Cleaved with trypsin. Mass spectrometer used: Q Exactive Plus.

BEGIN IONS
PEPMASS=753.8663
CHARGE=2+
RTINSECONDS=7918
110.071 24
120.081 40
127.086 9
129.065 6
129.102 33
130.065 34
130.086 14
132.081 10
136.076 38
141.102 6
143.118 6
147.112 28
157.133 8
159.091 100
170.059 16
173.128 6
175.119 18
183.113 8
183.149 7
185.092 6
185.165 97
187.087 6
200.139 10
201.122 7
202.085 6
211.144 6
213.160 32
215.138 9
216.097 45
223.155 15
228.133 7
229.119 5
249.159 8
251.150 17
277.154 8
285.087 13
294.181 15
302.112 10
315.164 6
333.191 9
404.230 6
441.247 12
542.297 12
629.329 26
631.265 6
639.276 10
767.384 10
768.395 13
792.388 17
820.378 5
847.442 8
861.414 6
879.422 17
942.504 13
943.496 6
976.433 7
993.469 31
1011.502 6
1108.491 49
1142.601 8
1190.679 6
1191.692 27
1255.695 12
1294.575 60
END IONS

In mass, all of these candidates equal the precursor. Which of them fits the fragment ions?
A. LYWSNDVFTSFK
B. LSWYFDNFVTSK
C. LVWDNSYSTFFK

LVWDNSYSTFFK (C). Count the b and y ions that match: 4 for A, 2 for B and 11 for C.

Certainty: very high, 99%
Identified fragments: 159.091 is imm W, 185.165 is a2, 1294.575 is y10, 1108.491 is y9, 120.081 is imm F, 136.076 is imm Y, 129.102 is y1-H2O, 213.160 is b2, 993.469 is y8, 147.112 is y1, 629.329 is y5, 792.388 is y6, 879.422 is y7, 294.181 is y2, 130.086 is y1-NH3, 441.247 is y3, 542.297 is y4, 639.276 is y10-NH3²⁺, 302.112 is int WD, 277.154 is y2-NH3, 976.433 is y8-NH3, 861.414 is y7-H2O